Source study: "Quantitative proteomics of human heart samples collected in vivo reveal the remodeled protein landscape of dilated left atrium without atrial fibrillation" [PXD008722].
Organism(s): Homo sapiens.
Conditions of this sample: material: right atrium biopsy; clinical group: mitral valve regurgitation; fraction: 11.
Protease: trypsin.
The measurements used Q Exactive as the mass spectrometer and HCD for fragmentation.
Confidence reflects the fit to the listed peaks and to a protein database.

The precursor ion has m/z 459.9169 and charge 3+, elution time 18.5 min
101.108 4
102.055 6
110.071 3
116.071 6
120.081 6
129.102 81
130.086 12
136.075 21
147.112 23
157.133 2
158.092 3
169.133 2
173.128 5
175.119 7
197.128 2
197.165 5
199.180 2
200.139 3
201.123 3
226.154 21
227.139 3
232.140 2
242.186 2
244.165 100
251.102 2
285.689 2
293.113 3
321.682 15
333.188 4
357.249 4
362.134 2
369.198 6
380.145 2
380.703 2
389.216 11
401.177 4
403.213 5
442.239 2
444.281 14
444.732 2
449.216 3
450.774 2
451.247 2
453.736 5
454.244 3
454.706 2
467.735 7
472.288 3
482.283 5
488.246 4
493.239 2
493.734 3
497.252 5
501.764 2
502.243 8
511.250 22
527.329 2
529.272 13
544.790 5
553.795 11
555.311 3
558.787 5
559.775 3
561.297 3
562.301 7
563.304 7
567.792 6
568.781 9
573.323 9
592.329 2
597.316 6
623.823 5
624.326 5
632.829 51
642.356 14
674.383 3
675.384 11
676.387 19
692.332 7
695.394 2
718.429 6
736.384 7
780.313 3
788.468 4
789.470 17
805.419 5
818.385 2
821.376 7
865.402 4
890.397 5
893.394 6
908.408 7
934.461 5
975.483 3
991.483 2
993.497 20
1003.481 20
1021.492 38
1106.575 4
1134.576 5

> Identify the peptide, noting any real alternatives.
IKREDYESLPK
Confidence in the match: confident, 99%

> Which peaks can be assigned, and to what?
147.112 = y1, 244.165 = y2, 357.249 = y3, 444.281 = y4, 573.323 = y5, 736.384 = y6, 568.781 = y9++, 632.829 = y10++, 242.186 = b2, 527.329 = b4, 642.356 = b5, 321.682 = b5++, 805.419 = b6, 403.213 = b6++, 934.461 = b7, 467.735 = b7++, 1021.492 = b8, 511.250 = b8++, 1134.576 = b9, 567.792 = b9++, 129.102 = y1-H2O, 130.086 = y1-NH3, 226.154 = y2-H2O, 227.139 = y2-NH3, 555.311 = y5-H2O, 559.775 = y9-H2O++, 623.823 = y10-H2O++, 1003.481 = b8-H2O, 502.243 = b8-H2O++, 558.787 = b9-H2O++, 993.497 = a8, 1106.575 = a9, 454.244 = precursor-NH3+++, 173.128 = internal-SL-CO, 201.123 = internal-SL, 293.113 = internal-YE, 362.134 = internal-YES-H2O, 380.145 = internal-YES, 401.177 = internal-RED, 529.272 = internal-KRED, 101.108 = imm. K, 102.055 = imm. E, 136.075 = imm. Y, 624.326 = y10-H2O++ iso1

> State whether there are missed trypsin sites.
2, on the C-terminal side of K2 and R3.

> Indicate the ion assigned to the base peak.
Peak m/z 244.165 -> y2: the last 2 residues (PK), charge 1+.